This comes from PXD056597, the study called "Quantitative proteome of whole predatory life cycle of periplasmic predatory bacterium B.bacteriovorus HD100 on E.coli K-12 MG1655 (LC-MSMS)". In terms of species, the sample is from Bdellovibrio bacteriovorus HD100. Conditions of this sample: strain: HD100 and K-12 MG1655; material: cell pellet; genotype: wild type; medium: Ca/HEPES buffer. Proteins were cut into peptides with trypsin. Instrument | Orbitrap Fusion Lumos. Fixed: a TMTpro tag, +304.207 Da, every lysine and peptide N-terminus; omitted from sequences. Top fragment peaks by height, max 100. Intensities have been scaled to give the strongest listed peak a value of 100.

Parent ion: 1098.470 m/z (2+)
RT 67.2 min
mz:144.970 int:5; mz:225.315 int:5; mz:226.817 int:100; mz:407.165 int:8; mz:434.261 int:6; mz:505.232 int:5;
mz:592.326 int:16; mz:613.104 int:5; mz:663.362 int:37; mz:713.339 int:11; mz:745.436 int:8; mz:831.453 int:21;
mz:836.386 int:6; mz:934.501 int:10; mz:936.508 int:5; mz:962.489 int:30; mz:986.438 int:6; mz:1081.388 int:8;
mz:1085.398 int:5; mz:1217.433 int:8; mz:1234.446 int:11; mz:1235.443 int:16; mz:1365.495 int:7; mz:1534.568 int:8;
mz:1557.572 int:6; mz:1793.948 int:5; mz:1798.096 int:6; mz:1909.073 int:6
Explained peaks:
663.362: b4
962.489: b7
831.453: b6
592.326: b3
1235.443: y13 13C
713.339: b12 2+
1234.446: y13
934.501: a7
407.165: internal-PGHD
1365.495: y14
434.261: b1
Putative IDs:
  ESAAPAMPGHDGMGGMGGMM (fairly high, 90%)
Modified residues: only the fixed ones; Molecular formula: C82[13C]7H143N23[15N]2O29S5; Monoisotopic mass: 2194.9263 Da; Explained intensity: 47%